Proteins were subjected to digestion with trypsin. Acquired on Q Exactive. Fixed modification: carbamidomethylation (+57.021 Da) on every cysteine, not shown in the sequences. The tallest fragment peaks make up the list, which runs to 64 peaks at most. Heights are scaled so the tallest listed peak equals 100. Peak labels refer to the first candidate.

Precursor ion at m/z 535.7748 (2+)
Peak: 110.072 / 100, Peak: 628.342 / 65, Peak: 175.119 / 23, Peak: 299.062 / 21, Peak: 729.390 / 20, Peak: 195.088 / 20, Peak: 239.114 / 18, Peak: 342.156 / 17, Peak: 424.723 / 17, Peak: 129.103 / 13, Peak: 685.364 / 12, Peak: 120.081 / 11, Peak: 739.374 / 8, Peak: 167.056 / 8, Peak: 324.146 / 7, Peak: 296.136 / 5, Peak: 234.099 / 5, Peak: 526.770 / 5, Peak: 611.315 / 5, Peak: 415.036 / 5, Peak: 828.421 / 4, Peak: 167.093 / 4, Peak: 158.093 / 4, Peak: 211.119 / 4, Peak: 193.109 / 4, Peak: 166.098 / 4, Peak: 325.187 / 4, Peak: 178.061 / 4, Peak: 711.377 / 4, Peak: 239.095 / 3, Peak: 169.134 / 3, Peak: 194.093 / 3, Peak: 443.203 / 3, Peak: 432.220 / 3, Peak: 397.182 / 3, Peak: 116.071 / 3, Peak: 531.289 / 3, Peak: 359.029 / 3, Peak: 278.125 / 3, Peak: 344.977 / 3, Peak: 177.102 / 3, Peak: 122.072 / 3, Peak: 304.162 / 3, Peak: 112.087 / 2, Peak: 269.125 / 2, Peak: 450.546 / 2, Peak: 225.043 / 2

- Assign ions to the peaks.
  175.119 y1 +R; 304.162 y2 +E; 432.220 y3 +Q; 531.289 y4 +V; 628.342 y5 +P; 729.390 y6 +T; 342.156 b3 +FGH; 443.203 b4 +T; 158.093 y1-NH3; 611.315 y5-NH3; 711.377 y6-H2O; 424.723 y7-H2O++; 324.146 b3-H2O; 177.102 a2; 526.770 precursor-H2O++; 167.093 int(GH-CO); 195.088 int(GH); 211.119 int(HT-CO); 239.114 int(HT); 278.125 int(GHT-H2O); 296.136 int(GHT); 325.187 int(PVQ); 110.072 Imm-H; 112.087 Imm-R-NH3; 120.081 Imm-F

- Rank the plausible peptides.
    FGHTPVQER 99%

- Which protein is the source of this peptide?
  CN hydrolase domain-containing protein (A0A9L0RVT4), residues 116 to 124 (not unique: other genes encoding it, 1).

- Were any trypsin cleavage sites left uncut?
  The peptide contains none.

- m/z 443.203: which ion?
  The signal at m/z 443.203 is annotated b4: the first 4 residues (FGHT), charge 1+.